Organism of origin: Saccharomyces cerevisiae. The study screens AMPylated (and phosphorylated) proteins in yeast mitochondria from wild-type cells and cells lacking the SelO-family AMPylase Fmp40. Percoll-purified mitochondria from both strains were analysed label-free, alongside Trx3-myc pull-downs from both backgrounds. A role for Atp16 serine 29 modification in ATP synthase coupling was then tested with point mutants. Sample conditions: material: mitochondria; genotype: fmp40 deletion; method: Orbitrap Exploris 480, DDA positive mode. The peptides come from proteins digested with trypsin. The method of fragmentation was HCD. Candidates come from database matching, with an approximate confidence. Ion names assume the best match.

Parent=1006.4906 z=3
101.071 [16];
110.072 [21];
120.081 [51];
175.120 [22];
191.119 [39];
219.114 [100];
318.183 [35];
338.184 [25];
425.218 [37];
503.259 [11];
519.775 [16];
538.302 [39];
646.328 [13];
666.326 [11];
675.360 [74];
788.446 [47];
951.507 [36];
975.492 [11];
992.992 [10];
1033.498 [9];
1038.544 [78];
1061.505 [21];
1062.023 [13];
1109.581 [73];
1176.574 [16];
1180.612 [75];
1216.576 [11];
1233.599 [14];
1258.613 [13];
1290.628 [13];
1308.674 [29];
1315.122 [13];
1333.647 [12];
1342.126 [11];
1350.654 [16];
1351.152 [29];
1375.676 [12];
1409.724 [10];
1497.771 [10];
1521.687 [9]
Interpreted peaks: y1+ 175.120 | y2+ 338.184 | y3+ 425.218 | y4+ 538.302 | y5+ 675.360 | y6+ 788.446 | y7+ 951.507 | y8+ 1038.544 | y8++ 519.775 | y9+ 1109.581 | y10+ 1180.612 | y11+ 1308.674 | y12+ 1409.724 | y19++ 992.992 | y22++ 1176.574 | y24++ 1315.122 | y25++ 1350.654 | b2+ 219.114 | b3+ 318.183 | b5+ 503.259 | b6+ 666.326 | b11+ 1233.599 | b12+ 1290.628 | b15+ 1521.687 | y11-NH3++ 646.328 | y25-NH3++ 1342.126 | b11-NH3+ 1216.576 | a2+ 191.119 | Imm-Q 101.071 | Imm-H 110.072 | Imm-F 120.081 | y25++ M+1 1351.152
Proposed sequence: FAVANYTEHSLGSGSSTQAASYIHLSYR - 0.99
Formula: C133H197N37O44; Theoretical neutral mass: 3016.4315 Da; Error: +6.1 ppm; Bond coverage: 21 of 27; Protein: 2-isopropylmalate synthase (LEU4, P06208)